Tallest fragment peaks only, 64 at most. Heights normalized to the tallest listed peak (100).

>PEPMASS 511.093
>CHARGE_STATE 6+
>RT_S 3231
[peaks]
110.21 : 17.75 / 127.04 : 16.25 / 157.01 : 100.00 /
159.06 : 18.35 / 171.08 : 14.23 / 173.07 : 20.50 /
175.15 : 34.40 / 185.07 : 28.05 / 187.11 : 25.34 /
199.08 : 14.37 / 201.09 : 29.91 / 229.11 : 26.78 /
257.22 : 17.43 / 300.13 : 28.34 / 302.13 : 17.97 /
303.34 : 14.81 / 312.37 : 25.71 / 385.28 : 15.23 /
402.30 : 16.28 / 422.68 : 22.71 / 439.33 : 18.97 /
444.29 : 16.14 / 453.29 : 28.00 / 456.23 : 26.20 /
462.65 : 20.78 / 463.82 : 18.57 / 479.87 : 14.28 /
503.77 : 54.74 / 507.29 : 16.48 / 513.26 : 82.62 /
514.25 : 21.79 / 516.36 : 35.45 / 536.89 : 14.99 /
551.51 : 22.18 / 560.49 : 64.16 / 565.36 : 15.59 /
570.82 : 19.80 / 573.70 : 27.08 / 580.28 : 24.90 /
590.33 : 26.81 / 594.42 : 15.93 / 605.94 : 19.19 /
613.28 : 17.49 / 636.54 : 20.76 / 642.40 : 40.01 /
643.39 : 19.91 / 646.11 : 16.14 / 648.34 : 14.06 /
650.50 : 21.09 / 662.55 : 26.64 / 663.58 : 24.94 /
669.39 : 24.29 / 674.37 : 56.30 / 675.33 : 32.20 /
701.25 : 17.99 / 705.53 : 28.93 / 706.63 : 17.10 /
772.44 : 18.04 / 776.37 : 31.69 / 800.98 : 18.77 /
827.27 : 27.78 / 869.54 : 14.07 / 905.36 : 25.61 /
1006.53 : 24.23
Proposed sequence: LGDELGGHIVTGHVDGVGHVVSVGQEGGSHR
Probability correct: 99%
PTMs: none
Chemical formula: C129H205N43O44
Share of listed intensity explained: 26%
Cleavages seen: 7 of 30
Protein match: Riboflavin synthase (N4G62_09965, A0ABU5LQY2)
Residues: 87-117
Stretches of unproven order: L1-G2, D3-V21, S22-V23, G24-E26, G28-S29
Fragment assignments: 175.15: y1+, 312.37: y2+, 456.23: y4+, 513.26: y5+, 257.22: y5++, 827.27: y8+, 507.29: y10++, 171.08: b2+, 157.01: y1-H2O+ or y2++, 642.40: y6+ or b7+, 110.21: Imm-H, 514.25: y5+ 13C

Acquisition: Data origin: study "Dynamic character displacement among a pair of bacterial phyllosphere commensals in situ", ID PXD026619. Species in the dataset: Rhizobium sp. Leaf68 and Sphingomonas sp. Leaf257. Protein cleavage by trypsin. These are HCD spectra acquired on Orbitrap Fusion. Fragment tolerance: 0.5 m/z.